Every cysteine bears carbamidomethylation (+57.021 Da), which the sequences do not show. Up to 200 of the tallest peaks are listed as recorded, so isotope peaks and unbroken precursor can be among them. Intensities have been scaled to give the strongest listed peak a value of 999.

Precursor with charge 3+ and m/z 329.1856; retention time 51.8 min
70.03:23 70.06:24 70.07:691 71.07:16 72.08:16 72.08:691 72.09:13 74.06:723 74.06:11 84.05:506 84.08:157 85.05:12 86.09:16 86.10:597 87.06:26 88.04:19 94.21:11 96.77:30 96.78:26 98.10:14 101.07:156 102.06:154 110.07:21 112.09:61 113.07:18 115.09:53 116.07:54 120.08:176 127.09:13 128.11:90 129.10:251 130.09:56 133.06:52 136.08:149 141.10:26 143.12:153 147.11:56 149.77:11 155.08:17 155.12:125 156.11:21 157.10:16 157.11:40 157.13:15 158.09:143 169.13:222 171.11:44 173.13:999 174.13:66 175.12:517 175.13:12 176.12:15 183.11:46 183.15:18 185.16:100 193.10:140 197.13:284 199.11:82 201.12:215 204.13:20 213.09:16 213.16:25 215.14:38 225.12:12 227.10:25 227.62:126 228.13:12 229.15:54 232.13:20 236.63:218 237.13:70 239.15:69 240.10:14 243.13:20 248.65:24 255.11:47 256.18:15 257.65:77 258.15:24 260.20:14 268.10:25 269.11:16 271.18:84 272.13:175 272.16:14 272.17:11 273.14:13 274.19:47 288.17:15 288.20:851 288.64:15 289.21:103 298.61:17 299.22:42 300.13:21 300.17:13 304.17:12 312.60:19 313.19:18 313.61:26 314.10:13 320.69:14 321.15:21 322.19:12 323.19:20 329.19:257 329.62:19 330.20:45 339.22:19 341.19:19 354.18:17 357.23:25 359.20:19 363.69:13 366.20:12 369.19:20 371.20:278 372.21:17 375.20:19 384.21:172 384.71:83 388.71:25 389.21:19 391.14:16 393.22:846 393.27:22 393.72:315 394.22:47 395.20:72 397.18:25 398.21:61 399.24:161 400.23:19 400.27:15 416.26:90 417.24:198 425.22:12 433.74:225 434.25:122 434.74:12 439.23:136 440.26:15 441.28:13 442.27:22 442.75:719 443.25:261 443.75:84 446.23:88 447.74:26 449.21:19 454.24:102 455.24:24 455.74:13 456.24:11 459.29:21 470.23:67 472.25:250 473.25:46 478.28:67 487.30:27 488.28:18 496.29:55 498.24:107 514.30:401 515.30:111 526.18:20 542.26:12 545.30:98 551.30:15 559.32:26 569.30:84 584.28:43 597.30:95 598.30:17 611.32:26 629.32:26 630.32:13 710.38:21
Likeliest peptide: TVRDPELR [99%]
Elemental formula: C41H72N14O14 | Monoisotopic mass: 984.5352 Da | Error: -0.3 ppm | Backbone bonds with an ion: 7 of 7 | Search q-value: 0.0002 | Precursor neutral mass: 984.535 Da | Residues the ladder does not order: none
Fragment assignments: a2 (173.13), y2 (288.20), y6^2 (393.22), a1 (74.06), y7^2 (442.75), immonium V (72.08), immonium P (70.07), immonium L/I (86.10), y1 (175.12), immonium E-H2O (84.05), y4 (514.30), y6^2 13C (393.72), internal VRD (371.20), y7^2 13C (443.25), prec^3 (329.19), b4 (472.25), y7-H2O^2 (433.74), b4^2 (236.63), b2 (201.12), y3 (417.24), internal RD (272.13), y6-H2O^2 (384.21), y3-H2O (399.24), immonium E (102.06), y1-NH3 (158.09), b4-H2O^2 (227.62), y7-H2O^2 13C (434.25), y4 13C (515.30), y2 13C (289.21), b4-H2O (454.24), b5 (569.30), y2-NH3 (271.18), y7^2 13C2 (443.75), internal PE-CO (199.11), y4^2 (257.65), a2 13C (174.13), immonium R-NH3 (112.09), y4-H2O (496.29), y6^2 13C2 (394.22), b2-H2O (183.11), b4 13C (473.25), y1-H2O (157.11), internal EL-CO (215.14), y5-H2O (611.32), y5 (629.32), internal PE (227.10), b3 (357.23), y4^2 13C (258.15), b4-H2O 13C (455.24), y4-H2O^2 (248.65), internal RDP (369.19), internal EL (243.13), prec-H2O^3 (323.19), b3-H2O (339.22), immonium D (88.04), internal VRD 13C (372.21), immonium P 13C (71.07), internal DP (213.09), y1 13C (176.12), b5-H2O (551.30), internal VR (256.18), internal RD 13C (273.14), y5 13C (630.32), b4-H2O^2 13C (228.13), immonium E-H2O 13C (85.05), y7-H2O^2 13C2 (434.74), internal EL-H2O (225.12)

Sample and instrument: For digestion, trypsin was used. Instrument and fragmentation method: Q Exactive, HCD.